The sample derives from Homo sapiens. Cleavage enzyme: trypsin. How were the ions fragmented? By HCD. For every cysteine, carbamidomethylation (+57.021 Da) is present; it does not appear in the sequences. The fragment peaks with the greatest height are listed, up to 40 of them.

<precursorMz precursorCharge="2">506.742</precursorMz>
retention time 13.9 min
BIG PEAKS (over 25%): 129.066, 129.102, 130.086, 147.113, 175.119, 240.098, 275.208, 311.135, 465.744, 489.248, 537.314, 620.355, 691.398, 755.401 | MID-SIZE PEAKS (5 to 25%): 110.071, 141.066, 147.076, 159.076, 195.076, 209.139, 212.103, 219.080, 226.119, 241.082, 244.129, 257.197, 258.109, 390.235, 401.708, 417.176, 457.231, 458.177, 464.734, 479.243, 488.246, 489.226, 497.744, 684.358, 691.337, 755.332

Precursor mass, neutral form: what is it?
Computed: 1011.469 Da. Method: (m/z − 1.00728) × 2.

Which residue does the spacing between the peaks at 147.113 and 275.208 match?
The gap amounts to 128.095; the matching residue is lysine (K) at residue mass 128.095.

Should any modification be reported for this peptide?
Yes, the peptide has oxidation on M4.

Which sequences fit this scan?
1) EQAM(+15.99)FDKK | 0.99

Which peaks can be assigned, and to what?
275.21 -> y2; 240.10 -> b2-H2O; 129.10 -> y1-H2O; 311.14 -> b3-H2O; 147.11 -> y1; 130.09 -> y1-NH3; 390.24 -> y3; 258.11 -> b2; 219.08 -> internal AM(+15.99); 257.20 -> y2-H2O; 244.13 -> internal DK; 241.08 -> b2-NH3